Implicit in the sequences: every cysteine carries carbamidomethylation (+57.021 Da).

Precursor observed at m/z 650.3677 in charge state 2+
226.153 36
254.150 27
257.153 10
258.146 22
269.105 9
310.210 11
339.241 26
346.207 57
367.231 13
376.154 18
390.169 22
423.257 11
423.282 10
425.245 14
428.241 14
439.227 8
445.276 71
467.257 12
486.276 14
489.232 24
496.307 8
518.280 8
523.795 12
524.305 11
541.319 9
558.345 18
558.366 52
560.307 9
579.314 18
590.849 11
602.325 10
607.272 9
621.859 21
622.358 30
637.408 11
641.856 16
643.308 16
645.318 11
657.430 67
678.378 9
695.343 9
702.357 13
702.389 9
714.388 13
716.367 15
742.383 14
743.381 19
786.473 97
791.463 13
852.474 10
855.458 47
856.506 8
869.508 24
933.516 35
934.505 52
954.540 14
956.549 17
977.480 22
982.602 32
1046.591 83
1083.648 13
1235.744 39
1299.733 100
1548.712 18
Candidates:
1. GPVLM[Oxidation]EVLVAQK 0.99
Precursor mass error: -4.6 ppm
Intensity explained: 66%
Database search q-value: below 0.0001
From protein: Acetolactate synthase, mitochondrial (ilv1, P36620)
Location: 635-646
Species: Schizosaccharomyces pombe
Precursor neutral mass: 1298.721 Da
Residues the ladder does not order: P2-V3, A10-K12
Fragment assignments:
a3 226.153
b3 254.150
y2-NH3 258.146
internal PVL 310.210
a4 339.241
y3 346.207
b4 367.231
internal M[Oxidation]EV 376.154
internal LM[Oxidation]E 390.169
y4 445.276
y8++ 467.257
y9++ 523.795
y5 558.366
b6-CH4SO 579.314
y11++ 621.859
y11++ isotope 622.358
parent-NH3++ 641.856
b6 643.308
y6 657.430
b7-CH4SO 678.378
a7 714.388
b7 742.383
y7 786.473
b8-CH4SO 791.463
b8 855.458
y8-CH4SO 869.508
y8 933.516
b9 954.540
y9 1046.591
parent 1299.733

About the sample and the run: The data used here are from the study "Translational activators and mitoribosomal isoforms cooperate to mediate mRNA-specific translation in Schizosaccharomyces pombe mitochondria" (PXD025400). Sample source (organism): Schizosaccharomyces pombe 927. The study identifies translational activators (Cbp7, Cbp8) and partners controlling Cytb and Cox1 synthesis in fission yeast mitochondria. cMyc-tagged Cbp7, Mrh5 and Ppr4 were immunoprecipitated from mitochondrial extracts, with an untagged wild type as control, and co-purifying proteins were identified by LC-MS/MS. Sample conditions: material: mitochondria; extract: anti-cMyc immunoprecipitate. Cleaved with trypsin. Note that the instrument was timsTOF Pro.